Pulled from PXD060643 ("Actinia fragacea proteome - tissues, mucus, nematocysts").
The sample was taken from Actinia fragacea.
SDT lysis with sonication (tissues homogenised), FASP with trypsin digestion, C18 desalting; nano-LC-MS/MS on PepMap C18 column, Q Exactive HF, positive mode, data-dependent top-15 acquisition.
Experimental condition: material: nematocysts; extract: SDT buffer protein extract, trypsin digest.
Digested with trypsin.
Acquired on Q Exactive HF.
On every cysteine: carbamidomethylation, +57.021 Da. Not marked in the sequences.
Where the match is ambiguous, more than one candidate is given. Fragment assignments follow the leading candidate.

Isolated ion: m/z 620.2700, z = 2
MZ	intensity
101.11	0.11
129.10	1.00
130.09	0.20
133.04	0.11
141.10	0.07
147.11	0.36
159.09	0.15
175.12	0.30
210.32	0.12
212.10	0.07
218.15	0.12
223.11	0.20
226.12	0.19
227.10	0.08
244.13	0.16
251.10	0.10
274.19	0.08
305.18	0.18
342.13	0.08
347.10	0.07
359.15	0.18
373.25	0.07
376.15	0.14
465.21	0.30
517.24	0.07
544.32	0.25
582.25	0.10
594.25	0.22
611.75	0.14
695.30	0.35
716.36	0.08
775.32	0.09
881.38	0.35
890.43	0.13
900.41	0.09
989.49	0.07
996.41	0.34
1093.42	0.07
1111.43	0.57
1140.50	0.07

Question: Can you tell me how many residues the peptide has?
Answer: It has 10 residues.

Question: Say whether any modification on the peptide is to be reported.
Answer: No, none to report.

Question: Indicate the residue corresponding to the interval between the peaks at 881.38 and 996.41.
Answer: A residue mass of 115.03, that of aspartate (D), matches the observed gap of 115.03.

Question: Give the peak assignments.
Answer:
147.11	y1
218.15	y2
305.18	y3
465.21	y4
594.25	y5
695.30	y6
881.38	y7
996.41	y8
1111.43	y9
244.13	b2
359.15	b3
775.32	b6
1093.42	b9
129.10	y1-H2O
130.09	y1-NH3
226.12	b2-H2O
227.10	b2-NH3
342.13	b3-NH3
101.11	a1
611.75	precursor-NH3++
133.04	imm(C(cam))
159.09	imm(W)

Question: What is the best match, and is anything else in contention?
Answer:
  KDDWTECSAK, probability 0.99

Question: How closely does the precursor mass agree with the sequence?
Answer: Taking 620.2692 as the calculated m/z, the error equals +1.4 ppm.

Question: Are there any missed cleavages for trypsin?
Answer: It contains 1, located after K1.

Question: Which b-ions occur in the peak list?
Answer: b2, b3, b6 and b9.

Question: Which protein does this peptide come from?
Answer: Hemicentin-1-like (LOC116296164, A0A6P8I5H0, Actinia tenebrosa), residues 117 to 126.